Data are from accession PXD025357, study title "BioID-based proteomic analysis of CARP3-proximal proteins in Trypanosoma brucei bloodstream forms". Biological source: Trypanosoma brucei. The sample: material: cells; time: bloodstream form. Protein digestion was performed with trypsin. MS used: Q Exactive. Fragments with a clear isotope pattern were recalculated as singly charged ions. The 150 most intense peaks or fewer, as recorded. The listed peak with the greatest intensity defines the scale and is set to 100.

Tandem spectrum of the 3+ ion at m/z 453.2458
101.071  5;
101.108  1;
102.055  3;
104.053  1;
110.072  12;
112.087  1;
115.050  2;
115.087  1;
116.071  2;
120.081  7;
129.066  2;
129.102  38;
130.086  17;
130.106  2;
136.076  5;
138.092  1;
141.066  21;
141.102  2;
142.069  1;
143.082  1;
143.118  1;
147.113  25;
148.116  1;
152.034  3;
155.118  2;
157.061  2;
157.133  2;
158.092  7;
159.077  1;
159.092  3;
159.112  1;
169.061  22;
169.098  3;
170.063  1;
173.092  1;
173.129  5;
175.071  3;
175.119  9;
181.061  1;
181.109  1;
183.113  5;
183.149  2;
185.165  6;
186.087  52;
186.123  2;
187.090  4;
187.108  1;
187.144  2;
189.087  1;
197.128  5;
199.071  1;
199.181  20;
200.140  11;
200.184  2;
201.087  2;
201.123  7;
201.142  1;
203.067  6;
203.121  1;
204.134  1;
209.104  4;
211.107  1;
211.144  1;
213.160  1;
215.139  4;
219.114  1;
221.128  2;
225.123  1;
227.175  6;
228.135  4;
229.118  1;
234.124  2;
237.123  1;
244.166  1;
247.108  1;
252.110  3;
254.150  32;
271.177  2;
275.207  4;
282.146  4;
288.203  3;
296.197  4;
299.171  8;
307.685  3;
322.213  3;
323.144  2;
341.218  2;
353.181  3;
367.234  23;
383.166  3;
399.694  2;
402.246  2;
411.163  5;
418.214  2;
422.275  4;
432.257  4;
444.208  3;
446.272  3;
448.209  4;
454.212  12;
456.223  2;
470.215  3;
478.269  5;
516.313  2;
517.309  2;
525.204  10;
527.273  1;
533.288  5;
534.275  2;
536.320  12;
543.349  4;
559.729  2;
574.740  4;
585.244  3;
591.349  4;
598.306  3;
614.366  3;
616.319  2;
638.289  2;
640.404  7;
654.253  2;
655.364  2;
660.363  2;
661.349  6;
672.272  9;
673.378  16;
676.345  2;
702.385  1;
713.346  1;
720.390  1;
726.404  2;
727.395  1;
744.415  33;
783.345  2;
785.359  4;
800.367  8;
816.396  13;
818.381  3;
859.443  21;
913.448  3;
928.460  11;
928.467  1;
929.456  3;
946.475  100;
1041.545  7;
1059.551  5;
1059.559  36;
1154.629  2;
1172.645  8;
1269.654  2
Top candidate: ANLLSDAHNFKK (almost certain)
PTMs: none | Molecular formula: C60H96N18O18 | Error: +0.4 ppm | Backbone bonds with an ion: 10 of 11 | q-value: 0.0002 | Neutral mass: 1356.716 Da | Residues the ladder does not order: A1-N2
Annotation: 101.11 [imm. K], 110.07 [imm. H], 120.08 [imm. F], 129.10 [y(1)-H2O], 130.09 [y(1)-NH3], 130.11 [y(1)-H2O 13C], 147.11 [y(1)], 148.12 [y(1) 13C], 158.09 [a(2)], 169.06 [b(2)-NH3], 170.06 [b(2)-NH3 13C], 173.13 [internal LS-CO], 175.07 [internal SD-CO], 181.11 [internal AH-CO], 183.11 [internal LS-H2O], 186.09 [b(2)], 187.09 [b(2) 13C], 199.18 [internal LL-CO], 200.14 [internal NL-CO], 200.18 [internal LL-CO 13C], 201.12 [internal LS], 203.07 [internal SD], 209.10 [internal AH], 227.18 [internal LL], 228.14 [internal NL], 252.11 [internal HN], 271.18 [a(3)], 275.21 [y(2)], 282.15 [b(3)-NH3], 299.17 [b(3)], 323.14 [internal AHN], 341.22 [internal NLL], 411.16 [internal SDAH], 422.28 [y(3)], 470.22 [internal AHNF], 527.27 [internal HNFK], 536.32 [y(4)], 673.38 [y(5)], 727.40 [y(6)-NH3], 744.42 [y(6)], 859.44 [y(7)], 928.46 [y(8)-H2O], 929.46 [y(8)-H2O 13C], 946.48 [y(8)], 1041.55 [y(9)-H2O], 1059.56 [y(9)], 1154.63 [y(10)-H2O], 1172.65 [y(10)], 1269.65 [y(11)-NH3]